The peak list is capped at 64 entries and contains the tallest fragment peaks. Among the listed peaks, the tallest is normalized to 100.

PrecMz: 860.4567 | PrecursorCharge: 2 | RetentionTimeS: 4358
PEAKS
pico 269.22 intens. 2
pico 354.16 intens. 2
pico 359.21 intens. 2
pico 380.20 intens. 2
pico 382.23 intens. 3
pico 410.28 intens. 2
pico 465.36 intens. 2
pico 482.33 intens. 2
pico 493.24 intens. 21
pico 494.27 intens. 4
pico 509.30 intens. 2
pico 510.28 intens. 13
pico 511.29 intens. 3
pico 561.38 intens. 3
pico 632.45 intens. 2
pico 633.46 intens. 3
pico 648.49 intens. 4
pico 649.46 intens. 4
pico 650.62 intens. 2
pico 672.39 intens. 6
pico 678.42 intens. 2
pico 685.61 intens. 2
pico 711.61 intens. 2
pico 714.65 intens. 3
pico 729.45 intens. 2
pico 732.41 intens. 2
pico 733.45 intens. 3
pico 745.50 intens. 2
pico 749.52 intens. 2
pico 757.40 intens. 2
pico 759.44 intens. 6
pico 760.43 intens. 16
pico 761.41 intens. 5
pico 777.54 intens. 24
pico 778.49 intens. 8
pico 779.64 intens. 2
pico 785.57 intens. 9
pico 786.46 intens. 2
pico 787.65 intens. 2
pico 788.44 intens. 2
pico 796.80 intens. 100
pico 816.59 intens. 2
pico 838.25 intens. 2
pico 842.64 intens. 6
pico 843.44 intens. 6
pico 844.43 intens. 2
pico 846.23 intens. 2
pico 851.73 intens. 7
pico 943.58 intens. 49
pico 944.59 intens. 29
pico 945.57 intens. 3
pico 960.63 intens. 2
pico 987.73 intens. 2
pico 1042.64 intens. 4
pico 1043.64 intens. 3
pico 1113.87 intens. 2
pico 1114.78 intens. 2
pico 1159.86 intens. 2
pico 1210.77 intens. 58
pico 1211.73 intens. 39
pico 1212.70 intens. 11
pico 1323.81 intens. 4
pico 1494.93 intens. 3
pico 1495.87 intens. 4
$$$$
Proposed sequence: GAPGNLPAVPLGDSDALR (99%)
Precursor error: +2.1 ppm
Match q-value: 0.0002
Organism: Myxococcus xanthus
Neutral mass: 1718.899 Da
Peak identities:
- y(16)++, 796.80
- y(12)+, 1210.77
- y(9)+, 943.58
- y(12)+ isotope, 1211.73
- y(9)+ isotope, 944.59
- b(9)+, 777.54
- b(6)-NH3+, 493.24
- b(9)-NH3+, 760.43
- b(6)+, 510.28
- b(9)+ isotope, 778.49
- precursor-H2O++, 851.73
- b(9)-H2O+, 759.44
- b(9)-NH3+ isotope, 761.41
- y(13)+, 1323.81
- b(6)-NH3+ isotope, 494.27
- y(10)+, 1042.64
- y(7)+, 733.45
- y(10)+ isotope, 1043.64
- y(5)+, 561.38
- b(6)+ isotope, 511.29
- y(15)+, 1494.93
- b(8)+, 678.42
- b(5)-NH3+, 380.20
- y(3)+, 359.21
- b(11)+, 987.73

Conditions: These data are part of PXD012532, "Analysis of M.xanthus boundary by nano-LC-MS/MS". In terms of species, the sample is from Myxococcus xanthus DK 1622. The sample: strain: DK1622; material: colony cells from interaction zone; medium: CTT agar (1.5%); pairing: wild type with wild type (non-boundary); genotype: wild type. Digest: trypsin. Data were collected with CID fragmentation on LTQ Orbitrap Velos. The fragment scans are low resolution (about ±0.5 m/z).